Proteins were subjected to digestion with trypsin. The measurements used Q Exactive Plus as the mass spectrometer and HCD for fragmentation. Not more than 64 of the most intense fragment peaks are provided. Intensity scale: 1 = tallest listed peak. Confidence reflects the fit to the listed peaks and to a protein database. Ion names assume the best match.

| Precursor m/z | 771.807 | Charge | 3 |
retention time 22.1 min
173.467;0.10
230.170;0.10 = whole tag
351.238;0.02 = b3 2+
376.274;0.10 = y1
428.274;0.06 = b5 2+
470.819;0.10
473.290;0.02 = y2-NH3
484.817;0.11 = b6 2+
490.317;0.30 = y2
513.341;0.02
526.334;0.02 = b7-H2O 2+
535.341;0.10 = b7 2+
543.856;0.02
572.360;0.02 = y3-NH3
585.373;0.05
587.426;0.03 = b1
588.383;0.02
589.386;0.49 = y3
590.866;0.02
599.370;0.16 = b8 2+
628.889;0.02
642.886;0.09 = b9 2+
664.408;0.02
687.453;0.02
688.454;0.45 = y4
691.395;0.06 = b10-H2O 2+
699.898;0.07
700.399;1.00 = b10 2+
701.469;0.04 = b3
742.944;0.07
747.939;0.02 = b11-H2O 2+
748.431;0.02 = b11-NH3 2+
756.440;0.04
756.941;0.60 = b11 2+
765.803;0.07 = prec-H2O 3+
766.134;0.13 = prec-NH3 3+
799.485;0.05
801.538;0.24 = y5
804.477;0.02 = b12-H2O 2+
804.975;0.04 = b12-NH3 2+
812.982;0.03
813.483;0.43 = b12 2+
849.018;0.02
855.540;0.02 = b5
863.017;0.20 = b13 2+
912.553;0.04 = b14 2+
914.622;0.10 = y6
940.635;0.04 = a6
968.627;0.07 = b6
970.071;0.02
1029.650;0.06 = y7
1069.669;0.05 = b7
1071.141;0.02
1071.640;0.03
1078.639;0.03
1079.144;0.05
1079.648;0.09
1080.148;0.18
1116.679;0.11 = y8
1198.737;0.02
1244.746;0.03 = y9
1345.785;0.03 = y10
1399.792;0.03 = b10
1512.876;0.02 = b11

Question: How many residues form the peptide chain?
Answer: It contains 16 residues.

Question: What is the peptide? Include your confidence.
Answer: (tmt)-K(tmt)GGPGITQSDLLVVNK(tmt) (prob. 0.99)

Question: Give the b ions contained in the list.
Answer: b1, b3, b5, b6, b7, b8, b9, b10, b11, b12, b13 and b14.

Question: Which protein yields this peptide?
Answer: Urease accessory protein ureG-like protein (CTHT_0002190, G0RZ97, Chaetomium thermophilum), residues 178 to 193.

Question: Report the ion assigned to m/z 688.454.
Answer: You are looking at y4 at m/z 688.454, which corresponds to the last 4 residues (VVNK), charge 1+.

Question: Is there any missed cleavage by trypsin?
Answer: Number missed: 1, directly after K1.